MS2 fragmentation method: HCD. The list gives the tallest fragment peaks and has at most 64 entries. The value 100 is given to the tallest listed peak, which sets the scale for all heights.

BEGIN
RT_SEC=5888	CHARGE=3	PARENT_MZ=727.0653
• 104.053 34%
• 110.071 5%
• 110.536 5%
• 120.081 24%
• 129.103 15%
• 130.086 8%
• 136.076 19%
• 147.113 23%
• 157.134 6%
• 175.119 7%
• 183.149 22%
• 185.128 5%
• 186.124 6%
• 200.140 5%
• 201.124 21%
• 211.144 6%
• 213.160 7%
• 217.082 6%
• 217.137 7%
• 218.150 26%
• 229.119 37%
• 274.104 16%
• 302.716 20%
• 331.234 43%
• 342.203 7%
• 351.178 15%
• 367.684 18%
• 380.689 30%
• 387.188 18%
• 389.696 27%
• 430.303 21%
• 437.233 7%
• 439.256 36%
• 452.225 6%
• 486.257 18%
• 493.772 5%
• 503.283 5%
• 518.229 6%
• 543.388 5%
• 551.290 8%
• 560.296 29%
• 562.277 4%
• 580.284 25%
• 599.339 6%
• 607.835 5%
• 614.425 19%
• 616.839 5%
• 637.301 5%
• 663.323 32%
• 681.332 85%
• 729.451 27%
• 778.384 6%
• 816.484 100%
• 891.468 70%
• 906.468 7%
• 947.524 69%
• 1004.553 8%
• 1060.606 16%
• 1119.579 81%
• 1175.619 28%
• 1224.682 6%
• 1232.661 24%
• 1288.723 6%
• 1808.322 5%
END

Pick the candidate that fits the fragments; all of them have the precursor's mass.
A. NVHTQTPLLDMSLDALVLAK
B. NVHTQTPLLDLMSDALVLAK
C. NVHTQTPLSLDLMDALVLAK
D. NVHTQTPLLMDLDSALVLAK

The answer is NVHTQTPLLDLMSDALVLAK, option B. Matching the b and y ions to the spectrum gives 20 for A, 23 for B, 15 for C and 17 for D.

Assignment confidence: 99%
Interpreted peaks: 147.113 y1, 218.150 y2, 331.234 y3, 430.303 y4, 543.388 y5, 614.425 y6, 729.451 y7, 816.484 y8, 947.524 y9, 1060.606 y10, 1288.723 y12, 351.178 b3, 452.225 b4, 580.284 b5, 681.332 b6, 778.384 b7, 389.696 b7^2, 891.468 b8, 1004.553 b9, 1119.579 b10, 560.296 b10^2, 1232.661 b11, 616.839 b11^2, 129.103 y1-18, 130.086 y1-17, 200.140 y2-18, 201.124 y2-17, 562.277 b5-18, 663.323 b6-18, 380.689 b7-18^2, 437.233 b8-18^2, 493.772 b9-18^2, 551.290 b10-18^2, 607.835 b11-18^2, 186.124 a2, 157.134 int. AL-28, 183.149 int. PL-28, 185.128 int. AL, 211.144 int. PL, 213.160 int. LV, 229.119 int. LD, 274.104 int. SDA, 342.203 int. LLD, 387.188 int. SDAL, 439.256 int. PLLD, 104.053 imm(M), 110.071 imm(H)